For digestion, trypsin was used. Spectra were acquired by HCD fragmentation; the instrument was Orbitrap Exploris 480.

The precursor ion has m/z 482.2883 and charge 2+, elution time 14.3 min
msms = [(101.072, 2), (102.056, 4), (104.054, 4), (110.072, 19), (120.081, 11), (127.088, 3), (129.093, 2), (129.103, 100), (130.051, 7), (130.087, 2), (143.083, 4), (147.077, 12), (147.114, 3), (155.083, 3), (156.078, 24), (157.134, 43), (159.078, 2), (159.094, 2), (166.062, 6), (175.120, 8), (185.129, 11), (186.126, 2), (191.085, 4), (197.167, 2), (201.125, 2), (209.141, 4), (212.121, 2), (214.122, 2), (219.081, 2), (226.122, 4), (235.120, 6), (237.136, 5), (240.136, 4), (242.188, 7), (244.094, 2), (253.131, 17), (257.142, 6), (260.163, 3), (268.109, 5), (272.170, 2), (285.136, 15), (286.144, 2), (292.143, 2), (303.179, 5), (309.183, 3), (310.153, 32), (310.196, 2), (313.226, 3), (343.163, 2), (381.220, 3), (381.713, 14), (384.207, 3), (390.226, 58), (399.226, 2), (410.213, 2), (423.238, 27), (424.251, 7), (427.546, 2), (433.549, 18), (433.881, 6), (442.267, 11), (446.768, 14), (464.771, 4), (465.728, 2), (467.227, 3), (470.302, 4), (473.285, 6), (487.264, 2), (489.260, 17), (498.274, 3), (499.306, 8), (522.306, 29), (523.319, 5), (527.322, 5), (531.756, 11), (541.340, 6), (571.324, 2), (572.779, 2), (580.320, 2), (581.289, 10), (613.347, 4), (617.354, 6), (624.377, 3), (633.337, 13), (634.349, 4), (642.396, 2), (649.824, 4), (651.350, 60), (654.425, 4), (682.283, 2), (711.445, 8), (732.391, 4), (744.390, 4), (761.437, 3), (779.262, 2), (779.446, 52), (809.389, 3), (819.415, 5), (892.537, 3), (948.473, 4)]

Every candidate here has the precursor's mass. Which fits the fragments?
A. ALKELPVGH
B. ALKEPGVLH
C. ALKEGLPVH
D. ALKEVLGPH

D fits best. b and y ions matched: 10 for A, 10 for B, 10 for C and 17 for D.

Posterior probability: 99%
Annotated peaks:
102.056  Imm-E
110.072  Imm-H
127.088  int GP-CO
155.083  int GP
156.078  y1
157.134  a2
185.129  b2
212.121  y4^2
235.120  y2-H2O
242.188  int LK
253.131  y2
292.143  y3-H2O
310.153  y3
313.226  b3
381.220  y7-H2O^2
381.713  y7-NH3^2
390.226  y7^2
399.226  int EVLG
423.238  y4
442.267  b4
446.768  y8^2
470.302  int LKEV
473.285  prec-H2O^2
522.306  y5
541.340  b5
633.337  y6-H2O
651.350  y6
654.425  b6
711.445  b7
761.437  y7-H2O
779.446  y7
892.537  y8